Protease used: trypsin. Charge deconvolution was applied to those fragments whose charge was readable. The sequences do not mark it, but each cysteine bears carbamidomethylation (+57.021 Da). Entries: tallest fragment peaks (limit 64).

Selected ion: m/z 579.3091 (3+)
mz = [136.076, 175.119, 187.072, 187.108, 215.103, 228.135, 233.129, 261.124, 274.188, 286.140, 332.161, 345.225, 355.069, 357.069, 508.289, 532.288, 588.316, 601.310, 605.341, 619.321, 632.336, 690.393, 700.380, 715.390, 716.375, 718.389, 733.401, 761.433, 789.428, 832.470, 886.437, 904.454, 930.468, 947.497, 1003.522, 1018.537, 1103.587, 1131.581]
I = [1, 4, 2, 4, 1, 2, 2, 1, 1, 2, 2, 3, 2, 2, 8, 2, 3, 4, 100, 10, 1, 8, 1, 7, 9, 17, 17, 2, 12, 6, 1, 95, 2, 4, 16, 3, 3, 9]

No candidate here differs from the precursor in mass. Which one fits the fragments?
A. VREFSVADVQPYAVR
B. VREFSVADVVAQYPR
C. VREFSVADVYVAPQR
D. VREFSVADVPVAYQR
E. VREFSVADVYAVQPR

Answer: A, VREFSVADVQPYAVR.

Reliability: confident
Peak assignments:
mz,ion
136.08,imm. Y
175.12,y1
187.07,internal AD
187.11,internal SV
215.10,internal DV
228.14,internal VQ
233.13,internal PY-CO
261.12,internal PY
274.19,y2
286.14,internal VAD
332.16,internal PYA
345.23,y3
508.29,y4
532.29,b4
588.32,y5-NH3
601.31,b5-H2O
605.34,y5
619.32,b5
690.39,a6
700.38,b6-H2O
716.38,y6-NH3
718.39,b6
733.40,y6
761.43,a7
789.43,b7
832.47,y7
886.44,b8-H2O
904.45,b8
930.47,y8-NH3
947.50,y8
1003.52,b9
1018.54,y9
1103.59,a10
1131.58,b10